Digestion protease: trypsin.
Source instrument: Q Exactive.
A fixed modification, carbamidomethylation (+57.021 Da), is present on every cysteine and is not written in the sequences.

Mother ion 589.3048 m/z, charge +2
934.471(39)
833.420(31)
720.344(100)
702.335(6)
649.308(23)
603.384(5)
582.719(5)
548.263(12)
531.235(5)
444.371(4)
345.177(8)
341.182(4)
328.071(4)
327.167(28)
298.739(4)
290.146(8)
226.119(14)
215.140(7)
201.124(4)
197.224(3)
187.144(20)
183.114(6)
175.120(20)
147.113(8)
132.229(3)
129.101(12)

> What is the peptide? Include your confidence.
1. GSVTIATNMAGR (confidence 99%)

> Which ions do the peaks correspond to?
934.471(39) y9
833.420(31) y8
720.344(100) y7
702.335(6) y7-H2O
649.308(23) y6
603.384(5) none
582.719(5) none
548.263(12) y5
531.235(5) y5-NH3
444.371(4) none
345.177(8) b4
341.182(4) none
328.071(4) none
327.167(28) b4-H2O
298.739(4) none
290.146(8) none
226.119(14) b3-H2O
215.140(7) int. TI
201.124(4) int. VT
197.224(3) none
187.144(20) int. TI-CO
183.114(6) int. VT-H2O
175.120(20) y1
147.113(8) none
132.229(3) none
129.101(12) none

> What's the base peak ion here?
You are looking at y7 at m/z 720.344, which corresponds to the last 7 residues (ATNMAGR), charge 1+.

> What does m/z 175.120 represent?
m/z 175.120, ion y1, the last residue (R), charge 1+.

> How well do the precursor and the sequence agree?
A theoretical m/z of 589.3033 puts the error at +2.5 ppm.